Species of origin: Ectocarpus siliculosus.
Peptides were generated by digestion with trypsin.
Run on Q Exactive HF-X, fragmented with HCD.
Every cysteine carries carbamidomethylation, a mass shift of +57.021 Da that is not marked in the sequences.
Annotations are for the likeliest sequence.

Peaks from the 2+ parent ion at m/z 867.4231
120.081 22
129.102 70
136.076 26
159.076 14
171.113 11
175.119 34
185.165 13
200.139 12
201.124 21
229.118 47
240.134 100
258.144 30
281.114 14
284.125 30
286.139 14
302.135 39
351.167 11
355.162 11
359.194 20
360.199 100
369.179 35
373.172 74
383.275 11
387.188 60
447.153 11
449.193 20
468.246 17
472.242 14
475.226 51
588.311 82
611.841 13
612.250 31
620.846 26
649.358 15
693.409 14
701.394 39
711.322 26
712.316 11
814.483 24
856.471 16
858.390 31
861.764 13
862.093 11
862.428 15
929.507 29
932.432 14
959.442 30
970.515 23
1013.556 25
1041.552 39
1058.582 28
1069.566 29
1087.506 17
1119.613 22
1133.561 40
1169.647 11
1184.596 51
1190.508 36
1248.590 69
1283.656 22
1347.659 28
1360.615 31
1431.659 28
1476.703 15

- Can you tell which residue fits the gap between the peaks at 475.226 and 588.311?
  The difference is 113.085, which corresponds to leucine or isoleucine (L/I), residue mass 113.084.

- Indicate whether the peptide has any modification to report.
  Modified: yes (oxidation on M8).

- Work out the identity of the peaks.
  b2 (159.076); y1 (175.119); int(TV) (201.124); int(VE) (229.118); b3-H2O (240.134); b3 (258.144); int(LDG) (286.139); a4 (359.194); y3 (360.199); b4-H2O (369.179); b4 (387.188); b5-H2O (468.246); y4 (475.226); y5 (588.311); y6 (701.394); y7 (814.483); y8 (929.507); y10-CH4SO (1069.566); y10 (1133.561); y11-CH4SO (1184.596); y11 (1248.590); y12-CH4SO (1283.656); y12 (1347.659); b14 (1431.659); y13 (1476.703)

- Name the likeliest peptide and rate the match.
  GTVEVDGM[+15.9949]DLILDGQR (99%)

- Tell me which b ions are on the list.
  b2, b3, b4 and b14.

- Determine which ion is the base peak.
  The peak at m/z 360.199 is the ion y3, which here means the last 3 residues (GQR), charge 1+.

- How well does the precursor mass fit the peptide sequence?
  Against the calculated m/z of 867.4224, the error is +0.9 ppm.